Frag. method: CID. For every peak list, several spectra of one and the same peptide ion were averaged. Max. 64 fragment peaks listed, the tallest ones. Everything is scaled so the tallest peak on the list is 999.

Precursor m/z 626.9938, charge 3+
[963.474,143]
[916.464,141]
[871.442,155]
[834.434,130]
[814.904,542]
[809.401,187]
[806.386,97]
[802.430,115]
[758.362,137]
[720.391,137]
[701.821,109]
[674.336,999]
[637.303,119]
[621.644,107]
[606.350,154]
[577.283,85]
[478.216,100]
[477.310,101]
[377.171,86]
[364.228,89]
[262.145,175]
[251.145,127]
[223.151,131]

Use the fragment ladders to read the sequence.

Precursor m/z 626.9938 at 3+ works out to 1877.960 Da neutral mass.

y ions read from the C-terminal end; the starting point is water plus a proton (19.018):
y2 262.145: +243.127 = maybe D + K, or R + S; order not shown
y3 377.171: +115.026 = tentatively D
y4 478.216: +101.045 = T
y5 577.283: +99.067 = V
y6 674.336: +97.053 = P
y7 802.430: +128.094 = K
y8 916.464: +114.034 = N
From the last y ion to the intact peptide (MH+): 962.50 = residues not identified by this step

b series, read from the N-terminus, beginning at a proton (1.007):
b2 251.145: +250.138 = maybe H + L/I; order not shown
b3 364.228: +113.083 = L/I
b4 477.310: +113.082 = L/I
b5 606.350: +129.040 = E
b6 720.391: +114.041 = N
b7 834.434: +114.043 = N
b8 963.474: +129.040 = E

Reading, N- to C-terminus: {250.138}LLENNENKPVT{115.026}{243.127} (unresolved stretches are given as masses). Each L may be isoleucine.

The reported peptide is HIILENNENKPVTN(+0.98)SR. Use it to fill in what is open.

250.138 = HI (calculated 250.143)
115.026 = N(+0.98) (calculated 115.027)
243.127 = SR (calculated 243.133)
Peptide mass: 1877.960 Da (calculated).

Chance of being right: 99%
Annotated peaks: 674.336: y6, 814.904: y14++, 809.401: b14++, 262.145: y2, 871.442: y15++, 606.350: b5, 963.474: b8, 916.464: y8, 758.362: y13++, 720.391: b6, 223.151: a2, 834.434: b7, 251.145: b2, 637.303: y11++, 802.430: y7, 701.821: y12++, 477.310: b4, 478.216: y4, 806.386: y14-NH3++, 364.228: b3, 377.171: y3, 577.283: y5